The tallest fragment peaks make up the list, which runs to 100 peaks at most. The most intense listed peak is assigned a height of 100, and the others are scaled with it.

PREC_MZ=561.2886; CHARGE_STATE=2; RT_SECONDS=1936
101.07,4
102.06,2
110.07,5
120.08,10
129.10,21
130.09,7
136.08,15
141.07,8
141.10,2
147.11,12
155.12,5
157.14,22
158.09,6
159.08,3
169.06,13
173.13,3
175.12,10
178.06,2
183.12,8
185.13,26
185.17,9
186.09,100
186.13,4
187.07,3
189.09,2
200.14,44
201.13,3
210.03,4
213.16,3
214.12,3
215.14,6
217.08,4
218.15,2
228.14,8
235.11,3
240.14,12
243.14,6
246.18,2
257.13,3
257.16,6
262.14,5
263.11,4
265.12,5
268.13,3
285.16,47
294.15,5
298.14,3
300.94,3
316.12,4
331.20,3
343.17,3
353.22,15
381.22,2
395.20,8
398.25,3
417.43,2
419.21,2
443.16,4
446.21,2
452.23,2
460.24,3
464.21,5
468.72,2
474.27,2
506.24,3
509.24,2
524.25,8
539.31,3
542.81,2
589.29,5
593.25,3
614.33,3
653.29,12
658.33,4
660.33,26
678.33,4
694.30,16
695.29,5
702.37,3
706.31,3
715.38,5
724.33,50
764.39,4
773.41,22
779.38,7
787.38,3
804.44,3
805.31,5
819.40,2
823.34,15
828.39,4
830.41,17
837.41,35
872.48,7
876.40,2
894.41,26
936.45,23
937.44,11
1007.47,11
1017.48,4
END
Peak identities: immonium E 102.06; y1-H2O 129.10; y1-NH3 130.09; y1 147.11; a2 158.09; b2-NH3 169.06; b2 186.09; a3 257.16; b3-NH3 268.13; b3 285.16; y2 294.15; y3-CH4SO 331.20; b4-NH3 381.22; y3 395.20; b4 398.25; y7 2+ 419.21; y4-CH4SO 460.24; y4-H2O 506.24; y4 524.25; y5-CH4SO 589.29; y5 653.29; y6-CH4SO 660.33; y6-H2O 706.31; y6 724.33; y7-CH4SO 773.41; y7-H2O 819.40; y7 837.41; y8-CH4SO 872.48
Peptide call: ANVIAEETM[+15.9949]K
Reliability: 0.99
Alternative assignments: none
Chemical formula: C46H80N12O18S
Precursor mass error: +17.1 ppm
Explained intensity: 46%
Cleavages seen: 8 of 9
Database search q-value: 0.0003
Order not fixed by the main ion series: A1-N2

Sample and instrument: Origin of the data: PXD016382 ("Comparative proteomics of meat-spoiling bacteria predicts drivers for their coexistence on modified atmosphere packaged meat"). Recorded for this sample: material: bacterial cells; medium: meat simulation medium; time: exponential growth phase. The protease used was trypsin. Measured on Q Exactive HF-X (HCD).